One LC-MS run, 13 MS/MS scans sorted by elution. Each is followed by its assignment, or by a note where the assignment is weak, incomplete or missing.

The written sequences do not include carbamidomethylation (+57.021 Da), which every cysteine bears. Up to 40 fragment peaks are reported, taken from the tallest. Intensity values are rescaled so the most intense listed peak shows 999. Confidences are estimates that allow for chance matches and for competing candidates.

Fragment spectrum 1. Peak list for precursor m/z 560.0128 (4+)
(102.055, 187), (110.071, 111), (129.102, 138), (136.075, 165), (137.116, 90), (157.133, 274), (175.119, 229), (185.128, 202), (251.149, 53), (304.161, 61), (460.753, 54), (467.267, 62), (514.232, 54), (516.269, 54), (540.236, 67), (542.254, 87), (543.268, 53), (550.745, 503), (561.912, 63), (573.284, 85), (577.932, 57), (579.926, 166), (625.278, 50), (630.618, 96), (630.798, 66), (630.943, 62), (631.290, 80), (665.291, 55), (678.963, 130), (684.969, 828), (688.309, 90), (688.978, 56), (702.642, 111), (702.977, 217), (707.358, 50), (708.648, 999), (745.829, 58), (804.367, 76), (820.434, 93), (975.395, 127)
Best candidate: IAYQRN(deam)DDDEEEAARERR (60%); or IAYQ(deam)RNDDDEEEAARERR (25%); or IAYQRNDDDEEEAARERR with an M+1 precursor (5%)
Organism: Homo sapiens
Marked peaks (top candidate): 102.06: imm. E, 136.08: imm. Y, 157.13: a2, 175.12: y1, 185.13: b2, 573.28: y9^2+, 630.62: y15^3+, 630.80: y10^2+, 684.97: y16^3+, 688.31: y11^2+, 708.65: y17^3+, 745.83: y12^2+

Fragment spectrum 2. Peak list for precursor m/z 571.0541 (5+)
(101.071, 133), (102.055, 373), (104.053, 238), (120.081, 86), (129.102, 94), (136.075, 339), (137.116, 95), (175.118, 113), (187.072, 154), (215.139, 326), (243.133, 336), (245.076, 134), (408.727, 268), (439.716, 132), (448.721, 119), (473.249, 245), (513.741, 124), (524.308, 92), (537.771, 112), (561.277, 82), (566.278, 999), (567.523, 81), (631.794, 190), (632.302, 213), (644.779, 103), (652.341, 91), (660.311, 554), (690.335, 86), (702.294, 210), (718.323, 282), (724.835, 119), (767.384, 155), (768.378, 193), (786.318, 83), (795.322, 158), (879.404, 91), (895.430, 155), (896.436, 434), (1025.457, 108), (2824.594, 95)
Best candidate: SRHSSYPAGTEDDEGMGEEPSPFRGR (90%)
Molecular formula: C117H175N37O45S
Precursor error: +2.7 ppm
Organism: Homo sapiens
Marked peaks: 102.06: imm. E, 104.05: imm. M, 120.08: imm. F, 136.08: imm. Y, 175.12: y1, 187.07: internal-EG, 245.08: internal-ED, 408.73: y7^2+, 473.25: y8^2+, 513.74: b10-18^2+, 537.77: y9^2+, 566.28: y10^2+, 631.79: y11^2+, 644.78: b12^2+, 660.31: y12^2+, 690.34: a6, 702.29: b13^2+, 718.32: b6, 724.84: y13^2+, 786.32: b15-18^2+, 795.32: b15^2+

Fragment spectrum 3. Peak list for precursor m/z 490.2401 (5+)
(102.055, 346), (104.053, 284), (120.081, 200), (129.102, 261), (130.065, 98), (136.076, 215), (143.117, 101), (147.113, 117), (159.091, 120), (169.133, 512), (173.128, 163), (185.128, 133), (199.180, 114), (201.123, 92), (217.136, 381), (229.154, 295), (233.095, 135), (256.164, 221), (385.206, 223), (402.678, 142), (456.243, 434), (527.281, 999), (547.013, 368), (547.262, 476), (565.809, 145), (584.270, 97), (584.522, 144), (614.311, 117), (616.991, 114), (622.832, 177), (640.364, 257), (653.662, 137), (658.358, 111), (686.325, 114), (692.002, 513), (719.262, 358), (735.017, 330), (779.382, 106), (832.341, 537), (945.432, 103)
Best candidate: LMEN(deam)GRWDEANAEKQRLEEK (85%)
Molecular formula: C102H163N31O37S
Precursor error: +3.8 ppm
Organism: Homo sapiens
Marked peaks: 102.06: imm. E, 104.05: imm. M, 129.10: y1-18, 147.11: y1, 159.09: imm. W, 217.14: a2, 565.81: y9^2+, 622.83: y10^2+, 653.66: y16^3+, 692.00: y17^3+, 735.02: y18^3+

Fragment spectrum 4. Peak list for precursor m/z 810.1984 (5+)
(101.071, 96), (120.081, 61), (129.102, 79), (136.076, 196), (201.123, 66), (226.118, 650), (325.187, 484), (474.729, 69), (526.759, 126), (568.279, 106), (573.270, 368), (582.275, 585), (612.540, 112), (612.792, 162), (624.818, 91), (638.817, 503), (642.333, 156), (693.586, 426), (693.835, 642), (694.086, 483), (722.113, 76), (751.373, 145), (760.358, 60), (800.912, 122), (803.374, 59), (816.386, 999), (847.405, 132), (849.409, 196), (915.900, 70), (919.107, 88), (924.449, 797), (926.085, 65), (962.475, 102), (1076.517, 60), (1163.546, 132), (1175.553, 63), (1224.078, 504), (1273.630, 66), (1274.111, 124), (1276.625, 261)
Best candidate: SDVTHHAVTSQLPQVPAGAGSRPIGEQEEEEYETKGGR (60%)
Marked peaks: 101.07: imm. Q, 136.08: imm. Y, 201.12: internal-VT, 226.12: internal-PQ, 325.19: internal-PQV, 474.73: b9^2+, 573.27: b11-18^2+, 582.28: b11^2+, 638.82: b12^2+, 751.37: b14^2+, 760.36: y21^3+, 800.91: b15^2+, 816.39: y23^3+, 847.41: b8, 849.41: y24^3+, 924.45: y26^3+, 1163.55: b11, 1175.55: y22^2+, 1224.08: y23^2+, 1276.63: b12

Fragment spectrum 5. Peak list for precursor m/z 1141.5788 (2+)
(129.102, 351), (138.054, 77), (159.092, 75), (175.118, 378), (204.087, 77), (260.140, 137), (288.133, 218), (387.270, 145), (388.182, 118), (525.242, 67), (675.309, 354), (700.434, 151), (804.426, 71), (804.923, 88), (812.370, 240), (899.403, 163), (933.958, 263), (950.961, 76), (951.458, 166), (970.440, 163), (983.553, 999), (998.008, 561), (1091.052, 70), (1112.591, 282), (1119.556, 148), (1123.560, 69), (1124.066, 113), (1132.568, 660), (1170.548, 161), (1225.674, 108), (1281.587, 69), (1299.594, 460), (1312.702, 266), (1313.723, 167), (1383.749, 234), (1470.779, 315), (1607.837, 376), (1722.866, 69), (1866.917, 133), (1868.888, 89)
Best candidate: TWKGSDHSASLEPGELAELVR (99%)
Molecular formula: C99H156N28O34
Precursor error: +4.0 ppm
Organism: Homo sapiens
Marked peaks: 159.09: imm. W, 175.12: y1, 260.14: a2, 288.13: b2, 387.27: y3, 388.18: internal-KGSD, 675.31: b6, 700.43: y6, 804.43: y15^2+, 804.92: y15^2+ iso1, 812.37: b7, 899.40: b8, 933.96: y18^2+, 970.44: b9, 983.55: y9, 998.01: y19^2+, 1091.05: y20^2+, 1112.59: y10, 1132.57: prec-18^2+, 1170.55: b11, 1225.67: y11, 1281.59: b12-18, 1299.59: b12, 1312.70: y12, 1383.75: y13, 1470.78: y14, 1607.84: y15, 1722.87: y16, 1866.92: y18

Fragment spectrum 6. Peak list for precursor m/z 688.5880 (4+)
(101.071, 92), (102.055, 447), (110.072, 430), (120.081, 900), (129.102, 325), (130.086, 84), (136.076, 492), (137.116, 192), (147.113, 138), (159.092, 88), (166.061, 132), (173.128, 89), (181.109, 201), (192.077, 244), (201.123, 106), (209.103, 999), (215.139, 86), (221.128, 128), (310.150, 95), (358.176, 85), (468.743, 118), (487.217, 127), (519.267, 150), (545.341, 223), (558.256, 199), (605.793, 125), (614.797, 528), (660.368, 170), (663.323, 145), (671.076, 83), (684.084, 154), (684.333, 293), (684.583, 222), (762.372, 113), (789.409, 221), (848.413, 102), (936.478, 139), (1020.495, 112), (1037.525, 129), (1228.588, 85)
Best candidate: AHTCFNRLDLPPYETFEDLREK (99%)
Molecular formula: C122H183N33O38S
Precursor error: +3.9 ppm
Organism: Homo sapiens
Marked peaks: 102.06: imm. E, 110.07: imm. H, 120.08: imm. F, 129.10: y1-18, 130.09: y1-17, 136.08: imm. Y, 147.11: y1, 181.11: a2, 209.10: b2, 310.15: b3, 358.18: internal-PPY, 468.74: y7^2+, 487.22: internal-PPYE, 519.27: y8^2+, 545.34: y4, 558.26: b9^2+, 605.79: b10-18^2+, 614.80: b10^2+, 660.37: y5, 663.32: b11^2+, 684.08: prec-18^4+, 684.33: prec-17^4+, 684.58: prec-17^4+ iso1, 762.37: y12^2+, 789.41: y6, 848.41: y20^3+, 936.48: y7, 1020.50: y8-17, 1037.53: y8, 1228.59: b10

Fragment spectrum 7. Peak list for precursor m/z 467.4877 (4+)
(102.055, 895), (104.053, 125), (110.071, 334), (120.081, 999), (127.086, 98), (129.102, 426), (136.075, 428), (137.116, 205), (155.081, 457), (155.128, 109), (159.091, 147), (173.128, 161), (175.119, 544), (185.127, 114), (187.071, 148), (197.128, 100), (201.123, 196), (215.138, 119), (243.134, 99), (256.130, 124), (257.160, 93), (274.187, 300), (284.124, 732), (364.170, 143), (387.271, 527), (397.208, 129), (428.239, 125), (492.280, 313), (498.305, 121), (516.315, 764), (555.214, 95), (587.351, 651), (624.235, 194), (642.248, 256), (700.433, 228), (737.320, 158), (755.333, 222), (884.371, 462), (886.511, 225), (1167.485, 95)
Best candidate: GSDHSASLEPGELAELVR (99%)
Molecular formula: C78H127N23O30
Precursor error: +5.2 ppm
Organism: Homo sapiens
Marked peaks: 102.06: imm. E, 110.07: imm. H, 127.09: internal-PG-28, 155.08: internal-PG, 173.13: internal-SL-28, 175.12: y1, 185.13: internal-LA, 187.07: internal-GE, 201.12: internal-SL, 215.14: internal-LE-28, 243.13: internal-LE, 257.16: y2-17, 274.19: y2, 284.12: internal-EPG, 387.27: y3, 397.21: internal-LEPG, 492.28: y9^2+, 498.31: y4-18, 516.32: y4, 555.21: b6, 587.35: y5, 624.24: b7-18, 642.25: b7, 700.43: y6, 737.32: b8-18, 755.33: b8, 884.37: b9, 886.51: y8, 1167.49: b12

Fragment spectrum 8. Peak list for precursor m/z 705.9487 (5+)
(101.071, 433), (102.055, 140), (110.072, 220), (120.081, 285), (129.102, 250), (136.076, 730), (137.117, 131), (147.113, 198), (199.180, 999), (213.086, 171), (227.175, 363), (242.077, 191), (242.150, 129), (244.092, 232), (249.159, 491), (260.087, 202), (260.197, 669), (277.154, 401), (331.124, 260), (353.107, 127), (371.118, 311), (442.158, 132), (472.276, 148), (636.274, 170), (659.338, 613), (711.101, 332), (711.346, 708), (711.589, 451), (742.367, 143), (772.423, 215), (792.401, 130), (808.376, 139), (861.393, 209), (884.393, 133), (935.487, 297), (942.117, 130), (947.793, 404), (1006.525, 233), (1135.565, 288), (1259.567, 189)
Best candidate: LLQDSGAPDGTLNIIHGQHEAVN(deam)FICDHPDIK (50%)
Marked peaks: 101.07: imm. Q, 102.06: imm. E, 110.07: imm. H, 120.08: imm. F, 129.10: y1-18, 147.11: y1, 199.18: a2, 227.18: b2, 242.08: internal-DSG-18, 260.09: internal-DSG, 260.20: y2, 331.12: internal-QDS, 472.28: y4, 884.39: y7, 947.79: y25^3+, 1259.57: y10

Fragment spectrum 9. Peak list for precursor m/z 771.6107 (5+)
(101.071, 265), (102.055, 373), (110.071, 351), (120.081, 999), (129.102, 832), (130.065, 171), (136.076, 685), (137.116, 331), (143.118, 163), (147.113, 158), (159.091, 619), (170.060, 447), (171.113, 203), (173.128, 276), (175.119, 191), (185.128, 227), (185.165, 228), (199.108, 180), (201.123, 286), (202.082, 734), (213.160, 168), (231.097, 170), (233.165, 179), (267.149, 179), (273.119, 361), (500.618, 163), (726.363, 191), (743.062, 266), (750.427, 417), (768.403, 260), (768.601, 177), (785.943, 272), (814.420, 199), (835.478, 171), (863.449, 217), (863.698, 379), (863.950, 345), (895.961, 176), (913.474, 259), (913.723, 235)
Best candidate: WPTETDVSSAKNVVLPTETEVAPAKDVTLLKETER (60%)
Marked peaks: 102.06: imm. E, 159.09: imm. W, 175.12: y1, 500.62: y13^3+, 743.06: y20^3+, 750.43: y13^2+, 785.94: y14^2+, 814.42: b15^2+, 835.48: y15^2+, 913.47: b17^2+

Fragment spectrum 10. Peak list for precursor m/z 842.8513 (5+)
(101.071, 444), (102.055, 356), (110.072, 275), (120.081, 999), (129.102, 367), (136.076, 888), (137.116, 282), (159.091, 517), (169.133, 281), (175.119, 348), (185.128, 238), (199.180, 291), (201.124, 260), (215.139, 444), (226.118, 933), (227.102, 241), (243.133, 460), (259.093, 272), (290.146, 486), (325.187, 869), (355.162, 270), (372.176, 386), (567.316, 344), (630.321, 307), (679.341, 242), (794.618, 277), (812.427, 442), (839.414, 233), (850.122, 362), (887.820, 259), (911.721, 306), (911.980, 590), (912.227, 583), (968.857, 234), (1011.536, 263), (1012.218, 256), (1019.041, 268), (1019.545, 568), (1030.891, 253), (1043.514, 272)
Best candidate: LEPQVPEQWAELELIVQRPGPVPAHSLCGHLVPKDDR (90%)
Molecular formula: C188H297N53O55S
Precursor error: +9.7 ppm
Organism: Homo sapiens
Marked peaks: 101.07: imm. Q, 102.06: imm. E, 110.07: imm. H, 159.09: imm. W, 175.12: y1, 215.14: a2, 243.13: b2, 290.15: y2, 325.19: internal-PQV, 355.16: internal-EPQ, 372.18: internal-ELE, 567.32: b5, 630.32: y5, 679.34: internal-PQVPEQ, 812.43: y22^3+, 850.12: y23^3+, 887.82: y24^3+, 1011.54: y27^3+

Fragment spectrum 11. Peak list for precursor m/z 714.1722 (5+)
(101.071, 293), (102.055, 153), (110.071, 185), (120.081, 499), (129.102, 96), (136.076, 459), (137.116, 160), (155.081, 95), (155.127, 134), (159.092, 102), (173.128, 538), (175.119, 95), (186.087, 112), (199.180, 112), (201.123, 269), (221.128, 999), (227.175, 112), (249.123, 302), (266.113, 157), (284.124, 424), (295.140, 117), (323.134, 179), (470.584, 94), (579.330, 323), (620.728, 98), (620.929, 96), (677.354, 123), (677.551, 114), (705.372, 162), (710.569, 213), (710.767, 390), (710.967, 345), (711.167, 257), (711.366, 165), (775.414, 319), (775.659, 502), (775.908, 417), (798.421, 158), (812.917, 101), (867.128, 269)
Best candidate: QGPGEPPPRPDLDPELYLSVHDPAGALQAAFRR (60%)
Marked peaks: 101.07: a1, 102.06: imm. E, 110.07: imm. H, 120.08: imm. F, 136.08: imm. Y, 175.12: y1, 186.09: b2, 266.11: b3-17, 284.12: internal-PGE, 323.13: b4-17, 470.58: y13^3+, 579.33: y11^2+, 705.37: y13^2+, 710.57: prec-18^5+, 710.77: prec-17^5+, 710.97: prec-17^5+ iso1, 711.17: prec-17^5+ iso2, 711.37: prec-17^5+ iso3, 798.42: y15^2+

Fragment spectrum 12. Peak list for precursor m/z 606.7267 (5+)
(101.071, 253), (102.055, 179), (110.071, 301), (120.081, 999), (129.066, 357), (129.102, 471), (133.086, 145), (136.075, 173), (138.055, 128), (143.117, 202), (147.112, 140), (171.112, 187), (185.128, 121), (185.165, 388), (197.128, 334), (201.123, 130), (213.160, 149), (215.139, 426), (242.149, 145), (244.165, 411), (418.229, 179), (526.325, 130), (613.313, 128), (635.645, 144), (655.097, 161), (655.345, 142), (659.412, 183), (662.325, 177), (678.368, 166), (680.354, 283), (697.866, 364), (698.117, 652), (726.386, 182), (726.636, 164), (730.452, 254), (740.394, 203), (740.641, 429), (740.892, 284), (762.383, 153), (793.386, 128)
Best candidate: AGIATHFVDSEKLAM(ox)LEEDLLALKSPSK (60%)
Marked peaks: 101.07: a2, 102.06: imm. E, 110.07: imm. H, 120.08: imm. F, 129.07: b2, 129.10: y1-18, 147.11: y1, 242.15: b3, 418.23: y4, 659.41: y6, 680.35: b7-18, 730.45: y7

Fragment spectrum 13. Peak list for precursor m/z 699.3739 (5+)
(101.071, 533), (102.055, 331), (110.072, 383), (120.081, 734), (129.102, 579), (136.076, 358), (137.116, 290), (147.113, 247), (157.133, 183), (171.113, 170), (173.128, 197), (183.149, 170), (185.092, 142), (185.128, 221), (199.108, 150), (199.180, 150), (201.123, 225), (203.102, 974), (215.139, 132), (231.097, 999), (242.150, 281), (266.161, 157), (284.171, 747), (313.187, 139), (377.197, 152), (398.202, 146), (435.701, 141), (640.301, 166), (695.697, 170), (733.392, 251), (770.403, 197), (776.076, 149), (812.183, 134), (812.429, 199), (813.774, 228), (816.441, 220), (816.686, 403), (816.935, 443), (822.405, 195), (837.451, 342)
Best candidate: TEPTAQQNLALQLAEKLGSLVENNERVFDHK (90%)
Molecular formula: C151H246N44O51
Precursor error: +9.2 ppm
Marked peaks: 101.07: imm. Q, 102.06: imm. E, 110.07: imm. H, 120.08: imm. F, 129.10: y1-18, 147.11: y1, 157.13: internal-LA-28, 171.11: internal-LG, 173.13: internal-SL-28, 185.13: internal-LA, 199.11: internal-PT, 201.12: internal-SL, 203.10: a2, 231.10: b2, 242.15: internal-LQ, 266.16: y2-18, 284.17: y2, 313.19: internal-ALQ, 398.20: internal-PTAQ, 640.30: internal-PTAQQN, 695.70: y18^3+, 733.39: y19^3+, 776.08: y20^3+, 813.77: y21^3+, 822.41: y14^2+, 837.45: y22^3+

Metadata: organism=Homo sapiens. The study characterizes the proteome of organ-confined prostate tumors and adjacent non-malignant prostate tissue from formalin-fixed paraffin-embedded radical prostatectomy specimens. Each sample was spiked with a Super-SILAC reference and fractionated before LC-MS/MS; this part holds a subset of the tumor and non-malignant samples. Recorded for this sample: material: prostate tissue (FFPE radical prostatectomy); extract: whole cell protein extract, SAX fractionated; method: Super-SILAC spike-in reference, Q Exactive. Digestion was done with trypsin. Peptides were fragmented with HCD.